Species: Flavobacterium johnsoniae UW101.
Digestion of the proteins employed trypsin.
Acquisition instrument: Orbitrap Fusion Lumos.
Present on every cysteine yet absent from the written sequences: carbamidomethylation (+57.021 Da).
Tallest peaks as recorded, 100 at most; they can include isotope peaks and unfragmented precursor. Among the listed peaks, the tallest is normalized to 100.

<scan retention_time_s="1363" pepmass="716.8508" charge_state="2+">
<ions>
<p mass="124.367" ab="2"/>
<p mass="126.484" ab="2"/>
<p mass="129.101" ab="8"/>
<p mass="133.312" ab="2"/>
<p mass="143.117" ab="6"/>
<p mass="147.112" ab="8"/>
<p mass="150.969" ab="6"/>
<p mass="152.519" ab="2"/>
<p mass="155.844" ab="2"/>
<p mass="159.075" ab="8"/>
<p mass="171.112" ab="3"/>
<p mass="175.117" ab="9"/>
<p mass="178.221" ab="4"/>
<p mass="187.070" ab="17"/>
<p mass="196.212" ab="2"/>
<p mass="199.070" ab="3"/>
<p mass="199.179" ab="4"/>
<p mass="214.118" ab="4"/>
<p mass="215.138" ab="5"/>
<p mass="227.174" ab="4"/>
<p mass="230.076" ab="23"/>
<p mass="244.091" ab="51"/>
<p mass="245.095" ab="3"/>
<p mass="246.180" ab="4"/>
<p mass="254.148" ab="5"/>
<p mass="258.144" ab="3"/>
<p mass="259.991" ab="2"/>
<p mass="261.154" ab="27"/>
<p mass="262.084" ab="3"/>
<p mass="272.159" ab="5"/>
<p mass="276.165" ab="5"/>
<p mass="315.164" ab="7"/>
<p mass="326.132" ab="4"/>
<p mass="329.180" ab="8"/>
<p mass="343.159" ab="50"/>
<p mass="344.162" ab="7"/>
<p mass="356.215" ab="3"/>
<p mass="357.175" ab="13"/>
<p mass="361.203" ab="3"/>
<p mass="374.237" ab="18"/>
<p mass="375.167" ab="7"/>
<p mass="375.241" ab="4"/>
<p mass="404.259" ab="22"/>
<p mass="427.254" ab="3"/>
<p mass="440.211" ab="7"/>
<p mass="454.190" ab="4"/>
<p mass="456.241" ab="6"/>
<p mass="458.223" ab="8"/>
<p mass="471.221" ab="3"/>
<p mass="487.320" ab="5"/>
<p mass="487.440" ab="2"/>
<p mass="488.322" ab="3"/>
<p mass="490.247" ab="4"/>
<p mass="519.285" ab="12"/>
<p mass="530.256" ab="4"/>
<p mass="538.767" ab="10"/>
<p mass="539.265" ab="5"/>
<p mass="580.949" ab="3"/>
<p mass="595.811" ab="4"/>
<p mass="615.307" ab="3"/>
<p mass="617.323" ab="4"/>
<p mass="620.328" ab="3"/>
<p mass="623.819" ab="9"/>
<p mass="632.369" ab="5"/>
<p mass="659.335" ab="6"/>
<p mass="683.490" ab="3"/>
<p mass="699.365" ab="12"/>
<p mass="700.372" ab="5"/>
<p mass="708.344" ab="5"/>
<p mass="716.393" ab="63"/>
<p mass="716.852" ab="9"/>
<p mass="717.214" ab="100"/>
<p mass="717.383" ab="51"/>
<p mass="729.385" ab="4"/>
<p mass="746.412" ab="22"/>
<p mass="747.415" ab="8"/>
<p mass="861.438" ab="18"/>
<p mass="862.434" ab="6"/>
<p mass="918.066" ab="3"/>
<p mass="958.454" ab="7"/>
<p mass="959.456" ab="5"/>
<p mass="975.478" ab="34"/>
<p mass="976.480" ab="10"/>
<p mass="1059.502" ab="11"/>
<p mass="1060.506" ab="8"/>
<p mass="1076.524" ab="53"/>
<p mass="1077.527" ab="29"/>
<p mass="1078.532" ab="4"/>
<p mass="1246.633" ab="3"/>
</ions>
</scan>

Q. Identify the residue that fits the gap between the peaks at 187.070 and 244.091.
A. Here the gap is 57.021, a match for glycine (G) with its residue mass of 57.021.

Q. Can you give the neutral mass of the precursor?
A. By the relation M = (m/z − 1.00728) × 2, M is 1431.687 Da.

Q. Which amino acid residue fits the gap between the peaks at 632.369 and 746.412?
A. Subtraction gives 114.043, which matches the residue mass of asparagine (N) (114.043).

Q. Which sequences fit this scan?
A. DAGLTNDNIDKTR, probability 99%

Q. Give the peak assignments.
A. y1 +R (175.117), y2 +T (276.165), y3 +K (404.259), y4 +D (519.285), y5 +I (632.369), y6 +N (746.412), y7 +D (861.438), y8 +N (975.478), y9 +T (1076.524), y9^2 (538.767), y11 +GL (1246.633), y11^2 (623.819), y12^2 +A (659.335), b2 +DA (187.070), b3 +G (244.091), b4 +L (357.175), b5 +T (458.223), y6-17 (729.385), y8-17 (958.454), y9-17 (1059.502), y9-17^2 (530.256), y11-17^2 (615.307), b5-18 (440.211), a2 (159.075), a4 (329.180), precursor-17^2 (708.344), precursor^2 (716.852), internal GL-28 (143.117), internal GL (171.112), internal LT (215.138), internal ND (230.076), internal GLT-18 (254.148), internal GLT (272.159), internal DNI (343.159), b3 13C (245.095), internal DNI 13C (344.162), y9^2 13C (539.265), y6 13C (747.415), y7 13C (862.434), y8-17 13C (959.456), y8 13C (976.480), y9-17 13C (1060.506), y9 13C (1077.527), y9 13C2 (1078.532)

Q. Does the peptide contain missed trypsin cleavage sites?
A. 1 left uncut: after K11.

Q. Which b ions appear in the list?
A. b2, b3, b4 and b5.

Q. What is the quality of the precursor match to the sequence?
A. We calculate m/z 716.8550, so the error is -5.8 ppm.